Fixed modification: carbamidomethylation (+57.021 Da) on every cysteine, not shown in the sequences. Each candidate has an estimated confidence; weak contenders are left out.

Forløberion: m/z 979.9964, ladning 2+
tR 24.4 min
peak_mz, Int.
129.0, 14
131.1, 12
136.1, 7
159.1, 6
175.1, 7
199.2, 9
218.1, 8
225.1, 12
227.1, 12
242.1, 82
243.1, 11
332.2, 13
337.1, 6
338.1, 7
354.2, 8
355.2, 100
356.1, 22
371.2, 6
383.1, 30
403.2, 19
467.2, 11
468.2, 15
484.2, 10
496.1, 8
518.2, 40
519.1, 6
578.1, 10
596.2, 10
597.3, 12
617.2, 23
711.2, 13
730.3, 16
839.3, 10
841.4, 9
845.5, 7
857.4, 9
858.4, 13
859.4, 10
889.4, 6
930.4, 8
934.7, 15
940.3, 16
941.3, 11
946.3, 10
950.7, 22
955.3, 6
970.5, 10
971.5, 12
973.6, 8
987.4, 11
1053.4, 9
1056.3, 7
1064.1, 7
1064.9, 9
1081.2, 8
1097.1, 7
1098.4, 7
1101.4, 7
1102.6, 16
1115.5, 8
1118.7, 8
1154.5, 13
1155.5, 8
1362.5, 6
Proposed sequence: LQLLESCQEQLVDANAK - 99%
Monoisotopic mass: 1957.9779 Da
Bonds covered: 13 of 16
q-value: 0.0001
Residues the ladder does not order: L1-Q2, S6-C7, A16-K17
Peak assignments:
y2	218.1
y3	332.2
y4	403.2
y5	518.2
y6	617.2
y7	730.3
y8	858.4
y9	987.4
y10	1115.5
y12	1362.5
b2	242.1
b3	355.2
b4	468.2
b5	597.3
b9	1101.4
y1-H2O	129.0
y8-NH3	841.4
y10-NH3	1098.4
b2-NH3	225.1
b3-H2O	337.1
b3-NH3	338.1
b8-NH3	955.3
b3 M+1	356.1
y5 M+1	519.1

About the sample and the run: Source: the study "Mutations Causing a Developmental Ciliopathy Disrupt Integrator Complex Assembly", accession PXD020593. Species in the dataset: Drosophila melanogaster and Homo sapiens. Sample details: strain: S2. Proteolysis: trypsin. The spectra were recorded on Orbitrap Fusion. Low-resolution MS/MS; allow 0.5 m/z on fragment masses.